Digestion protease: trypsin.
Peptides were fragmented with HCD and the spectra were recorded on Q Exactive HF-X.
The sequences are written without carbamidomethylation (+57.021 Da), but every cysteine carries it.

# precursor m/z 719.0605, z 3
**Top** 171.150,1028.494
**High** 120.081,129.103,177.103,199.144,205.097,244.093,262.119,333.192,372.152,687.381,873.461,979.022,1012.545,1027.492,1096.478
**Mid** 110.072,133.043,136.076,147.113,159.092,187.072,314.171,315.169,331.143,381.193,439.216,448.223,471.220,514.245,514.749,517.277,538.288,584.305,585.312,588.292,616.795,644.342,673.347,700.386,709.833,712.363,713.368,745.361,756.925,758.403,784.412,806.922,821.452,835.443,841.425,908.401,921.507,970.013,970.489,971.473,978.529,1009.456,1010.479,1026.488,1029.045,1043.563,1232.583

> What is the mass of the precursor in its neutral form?
In daltons, 2154.160, from (m/z − 1.00728) × 3.

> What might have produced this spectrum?
* VVDSLQ[Deamidated]LTGTKPVATPVDWK, 98%

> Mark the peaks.
| m/z | ion |
|---|---|
| 147.113 | y1 |
| 333.192 | y2 |
| 448.223 | y3 |
| 644.342 | y5 |
| 1012.545 | y9 |
| 700.386 | y13 2+ |
| 756.925 | y14 2+ |
| 821.452 | y15 2+ |
| 921.507 | y17 2+ |
| 979.022 | y18 2+ |
| 199.144 | b2 |
| 314.171 | b3 |
| 129.103 | y1-H2O |
| 970.013 | y18-H2O 2+ |
| 171.150 | a2 |
| 159.092 | Imm-W |

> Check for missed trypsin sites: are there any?
It has none.